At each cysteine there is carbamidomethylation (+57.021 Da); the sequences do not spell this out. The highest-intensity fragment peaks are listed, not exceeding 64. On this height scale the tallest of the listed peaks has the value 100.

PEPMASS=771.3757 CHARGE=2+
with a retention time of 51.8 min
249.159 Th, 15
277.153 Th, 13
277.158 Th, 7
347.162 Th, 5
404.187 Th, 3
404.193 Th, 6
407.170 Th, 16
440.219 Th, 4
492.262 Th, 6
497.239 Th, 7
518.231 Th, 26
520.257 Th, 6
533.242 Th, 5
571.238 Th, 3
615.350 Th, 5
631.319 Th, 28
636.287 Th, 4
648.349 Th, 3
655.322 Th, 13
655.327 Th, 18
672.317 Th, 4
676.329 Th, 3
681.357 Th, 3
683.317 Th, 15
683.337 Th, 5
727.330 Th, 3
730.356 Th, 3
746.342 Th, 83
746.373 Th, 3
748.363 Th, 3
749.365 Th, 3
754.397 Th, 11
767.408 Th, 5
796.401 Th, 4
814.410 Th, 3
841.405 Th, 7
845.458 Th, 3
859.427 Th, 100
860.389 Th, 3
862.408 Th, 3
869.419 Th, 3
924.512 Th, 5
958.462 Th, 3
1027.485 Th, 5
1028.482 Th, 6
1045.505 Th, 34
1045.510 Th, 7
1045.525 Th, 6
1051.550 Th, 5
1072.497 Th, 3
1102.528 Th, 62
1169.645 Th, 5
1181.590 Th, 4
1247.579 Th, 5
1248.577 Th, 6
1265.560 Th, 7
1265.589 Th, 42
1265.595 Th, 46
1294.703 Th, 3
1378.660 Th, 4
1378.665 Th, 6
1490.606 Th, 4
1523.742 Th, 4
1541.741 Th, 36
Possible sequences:
* YLYGWLDLNGDGR (70%)
* YLYGWIDLNGDGR (30%)
Observed mass: 1540.737 Da
Identified fragments (best match):
404.187 y(4)
518.231 y(5) +N
631.319 y(6) +L
746.342 y(7) +D
859.427 y(8) +L
1045.505 y(9) +W
1102.528 y(10) +G
1265.589 y(11) +Y
1378.665 y(12) +L
277.153 b(2) +YL
440.219 b(3) +Y
497.239 b(4) +G
683.317 b(5) +W
796.401 b(6) +L
1027.485 y(9)-H2O
1028.482 y(9)-NH3
1247.579 y(11)-H2O
249.159 a(2)
655.322 a(5)
1541.741 parent
407.170 internal-YGW
520.257 internal-LYGW
1248.577 y(11)-H2O M+1

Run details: This sample is of Chryseobacterium nematophagum origin. Conditions of this sample: material: culture supernatant (secreted proteins); genotype: wild type; time: overnight culture; extract: TCA precipitation. Proteins were proteolysed with trypsin. Spectrometer: timsTOF HT.